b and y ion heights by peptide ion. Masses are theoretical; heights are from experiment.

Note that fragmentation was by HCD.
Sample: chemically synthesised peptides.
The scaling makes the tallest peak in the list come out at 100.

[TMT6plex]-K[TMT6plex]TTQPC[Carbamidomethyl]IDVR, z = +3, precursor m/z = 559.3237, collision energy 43
1. 175.119/29 y1
2. 274.187/100 y2
3. 294.218/3 b1^2
4. 344.742/4 b2^2
5. 389.214/1 y3
6. 395.265/10 b3^2
7. 459.295/24 b4^2
8. 507.821/1 b5^2
9. 587.428/2 b1
10. 587.836/7 b6^2
11. 662.329/2 y5
12. 688.476/1 b2
13. 701.892/7 b8^2
14. 759.382/7 y6
15. 789.523/2 b3
16. 917.582/3 b4

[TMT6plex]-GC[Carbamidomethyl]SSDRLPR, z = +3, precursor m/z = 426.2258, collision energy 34
1. 136.589/2 y2^2
2. 175.119/51 y1
3. 271.182/100 y4^2
4. 272.172/42 y2
5. 287.192/5 b1
6. 385.256/27 y3
7. 415.728/3 y7^2
8. 446.711/48 b6^2
9. 447.222/43 b2
10. 495.743/7 y8^2
11. 503.253/24 b7^2
12. 534.254/23 b3
13. 541.357/6 y4
14. 551.779/18 b8^2
15. 621.286/9 b4
16. 736.313/29 b5

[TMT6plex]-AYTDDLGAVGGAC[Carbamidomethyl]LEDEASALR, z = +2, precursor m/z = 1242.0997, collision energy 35
1. 175.119/27 y1
2. 288.203/4 y2
3. 301.207/46 b1
4. 359.240/6 y3
5. 446.272/6 y4
6. 464.271/31 b2
7. 517.309/25 y5
8. 565.318/10 b3
9. 646.352/77 y6
10. 680.345/52 b4
11. 761.379/17 y7
12. 795.372/100 b5
13. 890.421/6 y8
14. 908.456/27 b6
15. 965.478/40 b7
16. 1003.505/6 y9
17. 1036.515/52 b8
18. 1135.583/35 b9
19. 1163.536/8 y10
20. 1192.605/10 b10
21. 1234.573/8 y11
22. 1249.626/6 b11
23. 1291.595/15 y12
24. 1320.663/8 b12
25. 1348.616/50 y13
26. 1447.685/23 y14
27. 1480.694/6 b13
28. 1518.722/15 y15
29. 1575.743/29 y16
30. 1688.827/40 y17
31. 1722.821/4 b15
32. 1803.854/21 y18
33. 1837.848/6 b16
34. 1918.881/6 y19

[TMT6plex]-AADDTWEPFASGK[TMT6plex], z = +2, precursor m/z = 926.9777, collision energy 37
1. 301.207/29 b1
2. 372.244/14 b2
3. 376.276/17 y1
4. 433.297/26 y2
5. 487.271/47 b3
6. 520.329/36 y3
7. 591.366/26 y4
8. 602.298/82 b4
9. 703.346/35 b5
10. 738.435/9 y5
11. 835.488/100 y6
12. 889.425/24 b6
13. 964.530/13 y7
14. 1018.468/42 b7
15. 1115.521/4 b8
16. 1150.609/6 y8
17. 1251.657/9 y9
18. 1262.589/5 b9
19. 1333.626/3 b10
20. 1366.684/4 y10
21. 1420.658/1 b11
22. 1481.711/2 y11
23. 1552.748/2 y12

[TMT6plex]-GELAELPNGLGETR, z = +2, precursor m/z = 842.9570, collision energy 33
1. 175.119/28 y1
2. 276.167/67 y2
3. 287.192/17 b1
4. 416.234/61 b2
5. 462.231/6 y4
6. 529.318/33 b3
7. 600.355/33 b4
8. 632.336/11 y6
9. 729.398/89 b5
10. 842.482/100 b6
11. 956.516/33 y9
12. 1085.559/11 y10
13. 1110.599/6 b9
14. 1156.596/17 y11
15. 1269.680/17 y12
16. 1409.747/6 b12

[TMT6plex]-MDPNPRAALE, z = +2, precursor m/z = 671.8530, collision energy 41
1. 148.060/4 y1
2. 261.145/4 y2
3. 361.211/17 b1
4. 470.747/4 b6^2
5. 476.238/87 b2
6. 506.266/1 b7^2
7. 541.784/2 b8^2
8. 559.320/2 y5
9. 573.290/7 b3
10. 656.373/14 y6
11. 687.333/34 b4
12. 770.416/2 y7
13. 784.386/1 b5
14. 867.468/100 y8
15. 982.495/1 y9

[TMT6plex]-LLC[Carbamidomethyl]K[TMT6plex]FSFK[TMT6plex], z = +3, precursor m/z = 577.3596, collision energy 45
1. 343.254/100 b1
2. 376.276/53 y1
3. 456.338/45 b2
4. 487.317/11 b4^2
5. 523.344/33 y2
6. 557.855/4 y5^2
7. 560.851/6 b5^2
8. 604.367/7 b6^2
9. 610.376/48 y3
10. 616.369/23 b3
11. 637.870/10 y6^2
12. 677.901/1 b7^2
13. 694.412/13 y7^2
14. 757.445/37 y4
15. 973.627/1 b4
16. 1114.703/2 y5
17. 1274.733/1 y6
18. 1387.817/2 y7

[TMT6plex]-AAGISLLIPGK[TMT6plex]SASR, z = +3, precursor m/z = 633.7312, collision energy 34
1. 175.119/18 y1
2. 262.151/2 y2
3. 301.207/14 b1
4. 333.188/2 y3
5. 372.244/12 b2
6. 429.266/8 b3
7. 466.280/100 y7^2
8. 522.822/19 y8^2
9. 542.350/13 b4
10. 579.364/9 y9^2
11. 629.382/45 b5
12. 635.906/7 y10^2
13. 679.422/14 y11^2
14. 740.487/2 b11^2
15. 742.466/61 b6
16. 764.475/10 y13^2
17. 799.993/13 y14^2
18. 819.521/3 b13^2
19. 834.500/5 y6
20. 855.550/50 b7
21. 863.037/13 b14^2
22. 931.552/93 y7
23. 968.634/13 b8
24. 1044.636/8 y8
25. 1157.720/4 y9

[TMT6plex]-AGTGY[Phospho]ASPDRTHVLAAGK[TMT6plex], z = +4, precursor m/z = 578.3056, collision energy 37
1. 252.671/3 y3^2
2. 288.189/1 y4^2
3. 301.207/4 b1
4. 358.229/2 b2
5. 376.276/16 y1
6. 433.297/66 y2
7. 459.276/4 b3
8. 504.334/80 y3
9. 508.566/39 b12^3
10. 516.298/22 b4
11. 541.589/9 b13^3
12. 575.371/100 y4
13. 591.369/2 y9^2
14. 602.963/2 b15^3
15. 643.292/6 b10^2
16. 648.883/2 y10^2
17. 688.456/40 y5
18. 693.816/18 b11^2
19. 697.409/15 y11^2
20. 759.328/15 b5
21. 762.346/63 b12^2
22. 776.444/2 y13^2
23. 787.524/3 y6
24. 811.880/13 b13^2
25. 830.365/9 b6
26. 868.422/3 b14^2
27. 917.397/6 b7
28. 1129.476/3 b9

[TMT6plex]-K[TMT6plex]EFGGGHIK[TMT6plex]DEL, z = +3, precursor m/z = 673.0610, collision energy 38
1. 294.218/4 b1^2
2. 358.739/20 b2^2
3. 432.273/9 b3^2
4. 460.784/6 b4^2
5. 489.295/6 b5^2
6. 492.290/4 y6^2
7. 517.805/13 b6^2
8. 520.801/1 y7^2
9. 549.311/1 y8^2
10. 577.822/2 y9^2
11. 586.335/100 b7^2
12. 587.428/5 b1
13. 642.877/13 b8^2
14. 716.471/6 b2
15. 733.429/26 y4
16. 846.513/15 y5
17. 863.539/3 b3
18. 920.561/3 b4
19. 977.582/3 b5
20. 983.572/2 y6
21. 1034.604/8 b6
22. 1040.594/2 y7
23. 1097.615/2 y8
24. 1154.637/5 y9
25. 1171.662/6 b7
26. 1284.746/2 b8
27. 1301.705/4 y10
28. 1430.748/3 y11

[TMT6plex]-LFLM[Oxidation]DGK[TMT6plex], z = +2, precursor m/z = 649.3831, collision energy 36
1. 343.254/63 b1
2. 376.276/7 y1
3. 433.297/100 y2
4. 490.323/46 b2
5. 548.324/21 y3
6. 603.407/29 b3
7. 695.360/8 y4
8. 750.442/3 b4
9. 808.444/7 y5
10. 865.469/13 b5
11. 922.491/2 b6
12. 955.512/12 y6

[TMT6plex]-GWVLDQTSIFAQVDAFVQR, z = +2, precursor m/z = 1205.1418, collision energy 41
1. 175.119/37 y1
2. 287.192/83 b1
3. 303.178/9 y2
4. 402.246/6 y3
5. 473.271/100 b2
6. 549.314/7 y4
7. 572.339/57 b3
8. 620.352/90 y5
9. 685.423/25 b4
10. 735.378/6 y6
11. 800.450/57 b5
12. 834.447/4 y7
13. 928.509/14 b6
14. 962.505/3 y8
15. 1029.557/8 b7
16. 1033.542/6 y9
17. 1116.589/12 b8
18. 1180.611/6 y10
19. 1229.673/3 b9
20. 1293.695/3 y11
21. 1376.741/3 b10
22. 1380.727/5 y12
23. 1481.775/2 y13
24. 1609.833/5 y14
25. 1724.860/2 y15
26. 1837.944/1 y16

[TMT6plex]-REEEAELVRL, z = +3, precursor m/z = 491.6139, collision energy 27
1. 132.102/10 y1
2. 193.639/6 b1^2
3. 258.161/11 b2^2
4. 288.203/9 y2
5. 322.682/57 b3^2
6. 387.203/75 b4^2
7. 387.271/30 y3
8. 422.722/20 b5^2
9. 487.243/100 b6^2
10. 500.355/61 y4
11. 543.785/86 b7^2
12. 544.285/35 y9^2
13. 593.319/55 b8^2
14. 629.398/38 y5
15. 700.435/42 y6
16. 829.478/17 y7
17. 958.520/9 y8

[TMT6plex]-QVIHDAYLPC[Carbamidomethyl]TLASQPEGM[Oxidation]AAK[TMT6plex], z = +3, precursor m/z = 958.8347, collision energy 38
1. 354.224/11 b4^2
2. 358.229/12 b1
3. 376.276/28 y1
4. 411.737/79 b5^2
5. 447.256/100 b6^2
6. 447.313/18 y2
7. 457.297/27 b2
8. 474.755/12 y7^2
9. 518.350/19 y3
10. 528.787/53 b7^2
11. 570.381/31 b3
12. 585.329/17 b8^2
13. 633.856/2 b9^2
14. 665.385/1 y4
15. 707.440/8 b4
16. 713.871/2 b10^2
17. 722.407/6 y5
18. 764.395/1 b11^2
19. 822.467/18 b5
20. 851.449/2 y6
21. 893.504/14 b6
22. 948.502/16 y7
23. 1056.568/22 b7
24. 1163.593/2 y9
25. 1169.652/21 b8
26. 1234.630/1 y10